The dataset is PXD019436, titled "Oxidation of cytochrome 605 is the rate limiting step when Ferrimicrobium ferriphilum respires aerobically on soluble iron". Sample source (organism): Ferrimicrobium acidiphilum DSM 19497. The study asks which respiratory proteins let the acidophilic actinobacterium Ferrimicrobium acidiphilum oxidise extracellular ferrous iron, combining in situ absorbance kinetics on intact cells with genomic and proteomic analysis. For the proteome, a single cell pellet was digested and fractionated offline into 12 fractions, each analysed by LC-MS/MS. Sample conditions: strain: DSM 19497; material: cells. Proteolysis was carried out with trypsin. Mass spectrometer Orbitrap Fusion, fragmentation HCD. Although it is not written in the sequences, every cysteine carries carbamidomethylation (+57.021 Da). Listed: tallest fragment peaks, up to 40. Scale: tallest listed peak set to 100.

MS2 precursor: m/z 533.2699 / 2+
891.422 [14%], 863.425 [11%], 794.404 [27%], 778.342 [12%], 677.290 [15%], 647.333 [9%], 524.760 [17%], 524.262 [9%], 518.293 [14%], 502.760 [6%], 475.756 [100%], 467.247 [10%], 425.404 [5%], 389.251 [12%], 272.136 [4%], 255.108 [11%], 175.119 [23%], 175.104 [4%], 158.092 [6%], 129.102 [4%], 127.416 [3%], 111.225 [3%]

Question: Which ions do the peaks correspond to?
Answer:
mz,ion
175.119,y1
389.251,y3
518.293,y4
647.333,y5
794.404,y6
475.756,y7²⁺
272.136,b2
677.290,b5
778.342,b6
891.422,b7
158.092,y1-NH3
467.247,y7-NH3²⁺
255.108,b2-NH3
863.425,a7
524.262,precursor-H2O²⁺
524.760,precursor-NH3²⁺

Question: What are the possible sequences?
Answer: DRFEETLR
Probability: 99%

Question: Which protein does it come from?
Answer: Uncharacterized protein (FEAC_02160, A0A0D8FY12), residues 167 to 174.

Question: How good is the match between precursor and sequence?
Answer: The mass error is +0.2 ppm, as the calculated m/z is 533.2698.